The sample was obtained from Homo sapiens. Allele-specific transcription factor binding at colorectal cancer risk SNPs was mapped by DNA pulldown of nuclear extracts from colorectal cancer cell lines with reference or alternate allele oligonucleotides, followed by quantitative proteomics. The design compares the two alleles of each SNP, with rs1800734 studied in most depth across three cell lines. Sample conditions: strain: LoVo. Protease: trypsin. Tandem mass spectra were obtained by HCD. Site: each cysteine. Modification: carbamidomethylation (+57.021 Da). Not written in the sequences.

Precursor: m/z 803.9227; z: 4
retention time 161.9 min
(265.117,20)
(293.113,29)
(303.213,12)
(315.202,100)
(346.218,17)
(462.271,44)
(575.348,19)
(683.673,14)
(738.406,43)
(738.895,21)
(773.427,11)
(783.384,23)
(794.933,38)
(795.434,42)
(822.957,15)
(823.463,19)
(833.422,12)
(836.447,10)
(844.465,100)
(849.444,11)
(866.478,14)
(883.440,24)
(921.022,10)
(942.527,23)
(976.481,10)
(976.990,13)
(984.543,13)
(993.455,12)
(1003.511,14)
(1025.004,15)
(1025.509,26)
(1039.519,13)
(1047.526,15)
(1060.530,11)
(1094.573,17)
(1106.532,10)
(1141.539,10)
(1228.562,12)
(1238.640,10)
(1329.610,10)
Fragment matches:
mz,ion
315.202,y3
462.271,y4
575.348,y5
866.478,y7
1141.539,y9
1228.562,y10
1329.610,y11
794.933,b14 2+
844.465,b15 2+
942.527,b17 2+
849.444,y7-NH3
984.543,b18-NH3 2+
795.434,b14 2+ M+1
Likeliest peptide: [Carbamyl]-LALHKQFASLEHGIVPVTSDCQYLFPAK, probability 0.90
PTMs: carbamylation on the N-terminus; Chemical formula: C147H226N38O41S; Calculated mass: 3211.6488 Da; Protein's organism: Homo sapiens; Stretches of unproven order: L1-I14, P16-V17, D20-C21, Q22-Y23, P26-K28